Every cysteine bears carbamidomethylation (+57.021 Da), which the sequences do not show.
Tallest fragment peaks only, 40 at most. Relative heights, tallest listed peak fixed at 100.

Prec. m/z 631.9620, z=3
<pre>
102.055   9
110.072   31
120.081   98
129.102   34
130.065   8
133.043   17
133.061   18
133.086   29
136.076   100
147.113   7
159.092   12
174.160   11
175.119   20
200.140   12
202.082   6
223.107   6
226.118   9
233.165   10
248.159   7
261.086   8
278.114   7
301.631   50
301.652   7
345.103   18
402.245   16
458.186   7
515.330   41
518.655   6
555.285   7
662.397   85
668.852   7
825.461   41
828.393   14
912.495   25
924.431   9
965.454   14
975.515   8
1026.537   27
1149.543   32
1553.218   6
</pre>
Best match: DNDISSIPQDSLTEMTK - fairly high, 90%
Modified residues: none; Monoisotopic mass: 1892.8673 Da; Precursor error: -1.7 ppm; Backbone bonds with an ion: 6 of 16; Source protein: LRRNT domain-containing protein (XELAEV_18025287mg, A0A974D0J6)
Assignments: 102.055 imm. E | 129.102 y1-H2O | 147.113 y1 | 202.082 a2 | 248.159 y2 | 345.103 b3 | 458.186 b4 | 924.431 y8 | 1149.543 y10

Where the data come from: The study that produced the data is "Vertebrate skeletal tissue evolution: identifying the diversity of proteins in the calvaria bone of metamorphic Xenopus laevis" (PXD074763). Species: Xenopus laevis. Stage NF60 calvaria cleaned with collagenase/trypsin and dried, chondroitinase-treated, then extracted sequentially with 4 M guanidine (E1) and 0.5 M EDTA (E2). SP3 cleanup and trypsin digestion, reversed-phase nanoLC on UltiMate 3000 with Q Exactive HF-X, HCD. Experimental condition: material: calvaria bone (frontoparietal); time: stage NF60 (metamorphic tadpole). The enzyme used for digestion was trypsin. Acquisition was done on Q Exactive HF-X. Multiply charged fragments may be listed at their singly charged m/z, since the data were charge-deconvoluted.